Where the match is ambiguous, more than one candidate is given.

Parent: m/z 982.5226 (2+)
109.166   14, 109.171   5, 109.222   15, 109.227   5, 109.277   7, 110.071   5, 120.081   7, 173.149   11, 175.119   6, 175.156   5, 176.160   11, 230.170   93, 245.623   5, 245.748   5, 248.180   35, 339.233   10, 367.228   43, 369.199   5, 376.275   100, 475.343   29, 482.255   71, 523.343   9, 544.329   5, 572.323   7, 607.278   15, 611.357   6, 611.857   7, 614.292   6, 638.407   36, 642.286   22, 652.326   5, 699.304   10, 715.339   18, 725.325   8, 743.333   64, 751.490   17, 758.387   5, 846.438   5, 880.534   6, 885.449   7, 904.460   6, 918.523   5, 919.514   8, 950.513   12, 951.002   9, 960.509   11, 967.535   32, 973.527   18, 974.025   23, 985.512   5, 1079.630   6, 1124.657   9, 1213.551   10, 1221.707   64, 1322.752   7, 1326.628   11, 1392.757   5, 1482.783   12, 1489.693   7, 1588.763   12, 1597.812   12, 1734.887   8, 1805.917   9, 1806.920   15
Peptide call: [+229.1629]-HDC[+57.0215]TPPFEIYVK[+229.1629]
Confidence: 99%
Could also be: none close
Elemental formula: C85[13C]8H140N18[15N]2O24S | Theoretical neutral mass: 1963.0279 Da | Mass error: +1.4 ppm | Intensity explained: 67% | Bond coverage: 10 of 11 | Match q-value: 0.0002 | Protein match: Type I-C CRISPR-associated protein Cas7/Csd2 (cas7c, A0ABX6NI78) | Position in protein: 59-70 | Taxon: Oceanidesulfovibrio marinus | Measured neutral mass: 1963.031 Da
Identified fragments:
376.275	y1+
230.170	whole tag
482.255	b2+
743.333	b4+
1221.707	y8+
367.228	b1+
638.407	y3+
475.343	y2+
642.286	b3+
715.339	a4+
751.490	y4+
607.278	b8++
1482.783	y10+
1588.763	b11+
1597.812	y11+
1326.628	b9+
1213.551	b8+
339.233	a1+
1124.657	y7+
725.325	b4-H2O+
1322.752	y9+
120.081	imm. F
611.857	y8++ iso1
1489.693	b10+
614.292	a3+
611.357	y8++
880.534	y5+
110.071	imm. H

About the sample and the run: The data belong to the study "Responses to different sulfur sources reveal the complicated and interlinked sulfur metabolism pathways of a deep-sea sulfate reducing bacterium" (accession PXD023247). The material is from Oceanidesulfovibrio marinus. Conditions of this sample: run type: fraction series; strain: CS1; material: cells. Peptides were produced with trypsin as the protease. The instrument in this experiment was Q Exactive Plus; ions were fragmented by HCD.